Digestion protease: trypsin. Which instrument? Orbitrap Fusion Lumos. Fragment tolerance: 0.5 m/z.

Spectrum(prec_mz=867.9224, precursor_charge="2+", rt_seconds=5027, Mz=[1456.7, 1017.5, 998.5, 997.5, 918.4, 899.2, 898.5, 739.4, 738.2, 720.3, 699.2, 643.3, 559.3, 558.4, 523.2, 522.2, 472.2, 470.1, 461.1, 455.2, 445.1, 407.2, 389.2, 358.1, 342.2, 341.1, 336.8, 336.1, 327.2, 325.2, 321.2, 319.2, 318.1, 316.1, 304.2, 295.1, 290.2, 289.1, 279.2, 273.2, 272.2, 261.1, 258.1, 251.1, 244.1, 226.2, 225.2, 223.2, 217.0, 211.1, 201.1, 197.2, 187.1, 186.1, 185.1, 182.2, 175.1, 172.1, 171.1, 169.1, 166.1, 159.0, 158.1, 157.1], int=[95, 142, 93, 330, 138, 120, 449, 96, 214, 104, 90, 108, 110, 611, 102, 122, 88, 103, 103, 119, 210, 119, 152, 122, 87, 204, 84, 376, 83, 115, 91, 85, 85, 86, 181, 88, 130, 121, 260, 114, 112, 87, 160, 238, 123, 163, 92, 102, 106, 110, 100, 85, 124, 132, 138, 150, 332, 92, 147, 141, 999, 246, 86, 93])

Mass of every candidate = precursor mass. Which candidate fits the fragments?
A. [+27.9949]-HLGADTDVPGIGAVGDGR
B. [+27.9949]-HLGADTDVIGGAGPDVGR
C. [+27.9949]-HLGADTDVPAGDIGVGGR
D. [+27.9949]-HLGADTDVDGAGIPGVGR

C, namely [+27.9949]-HLGADTDVPAGDIGVGGR.

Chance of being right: 90%
Interpreted peaks: 175.1: y1 | 289.1: y3 | 558.4: y6 | 898.5: y10 | 997.5: y11 | 1456.7: y16 | 166.1: b1 | 279.2: b2 | 336.1: b3 | 407.2: b4 | 522.2: b5 | 738.2: b7 | 157.1: y1-H2O | 272.2: y3-NH3 | 261.1: b2-H2O | 318.1: b3-H2O | 389.2: b4-H2O | 720.3: b7-H2O | 251.1: a2 | 559.3: y6 isotope | 739.4: b7 isotope | 998.5: y11 isotope